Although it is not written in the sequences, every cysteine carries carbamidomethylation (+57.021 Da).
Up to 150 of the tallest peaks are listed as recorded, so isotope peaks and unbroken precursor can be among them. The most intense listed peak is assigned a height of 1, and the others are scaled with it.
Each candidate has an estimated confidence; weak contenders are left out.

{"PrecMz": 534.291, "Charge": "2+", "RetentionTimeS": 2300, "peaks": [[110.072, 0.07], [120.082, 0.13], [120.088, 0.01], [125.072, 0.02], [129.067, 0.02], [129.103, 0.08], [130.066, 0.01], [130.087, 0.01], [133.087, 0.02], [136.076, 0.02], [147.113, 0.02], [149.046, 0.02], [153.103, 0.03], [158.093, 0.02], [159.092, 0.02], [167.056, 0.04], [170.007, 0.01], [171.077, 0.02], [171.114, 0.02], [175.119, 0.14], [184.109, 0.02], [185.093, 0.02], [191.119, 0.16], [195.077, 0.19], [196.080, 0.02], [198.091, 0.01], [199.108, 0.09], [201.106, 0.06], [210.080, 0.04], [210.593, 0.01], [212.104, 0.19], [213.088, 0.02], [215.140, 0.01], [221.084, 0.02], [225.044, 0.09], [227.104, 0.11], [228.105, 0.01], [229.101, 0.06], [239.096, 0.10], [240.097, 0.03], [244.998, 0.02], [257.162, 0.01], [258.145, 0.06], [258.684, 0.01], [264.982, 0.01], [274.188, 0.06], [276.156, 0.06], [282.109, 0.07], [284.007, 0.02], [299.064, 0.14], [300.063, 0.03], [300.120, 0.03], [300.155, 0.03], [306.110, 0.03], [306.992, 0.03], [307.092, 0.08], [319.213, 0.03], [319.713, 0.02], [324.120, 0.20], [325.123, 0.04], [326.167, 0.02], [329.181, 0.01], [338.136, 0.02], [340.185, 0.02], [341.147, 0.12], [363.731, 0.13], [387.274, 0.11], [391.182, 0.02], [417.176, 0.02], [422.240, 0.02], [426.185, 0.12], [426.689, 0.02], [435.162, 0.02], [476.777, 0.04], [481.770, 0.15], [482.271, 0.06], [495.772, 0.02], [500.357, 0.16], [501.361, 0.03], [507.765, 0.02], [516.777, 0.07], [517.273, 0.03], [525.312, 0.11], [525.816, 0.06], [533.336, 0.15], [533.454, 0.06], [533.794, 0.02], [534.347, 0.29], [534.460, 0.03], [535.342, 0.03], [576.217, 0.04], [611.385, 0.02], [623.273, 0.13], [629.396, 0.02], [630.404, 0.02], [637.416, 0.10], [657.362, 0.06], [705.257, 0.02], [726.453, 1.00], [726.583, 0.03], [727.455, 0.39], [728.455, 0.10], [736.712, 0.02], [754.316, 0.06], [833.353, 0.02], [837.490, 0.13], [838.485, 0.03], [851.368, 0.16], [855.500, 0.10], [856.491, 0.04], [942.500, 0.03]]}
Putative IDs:
* N[+0.9840]PEPELLVR - 85%
* NPEPELLVR as its M+1 isotope - 10%
Explained intensity: 40%
Assigned peaks for the leading candidate: 158.093 -> y(1)-NH3; 175.119 -> y(1); 185.093 -> a(2); 195.077 -> b(2)-H2O; 196.080 -> b(2)-H2O iso1; 213.088 -> b(2); 257.162 -> y(2)-NH3; 274.188 -> y(2); 324.120 -> b(3)-H2O; 325.123 -> b(3)-H2O iso1; 340.185 -> internal PEL; 363.731 -> y(6)++; 387.274 -> y(3); 476.777 -> y(8)++; 500.357 -> y(4); 501.361 -> y(4) iso1; 611.385 -> y(5)-H2O; 629.396 -> y(5); 726.453 -> y(6); 727.455 -> y(6) iso1; 728.455 -> y(6) iso2; 837.490 -> y(7)-H2O; 855.500 -> y(7)

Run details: The sample was prepared from Homo sapiens. The protein sample was treated with trypsin for digestion. The fragments were produced by HCD.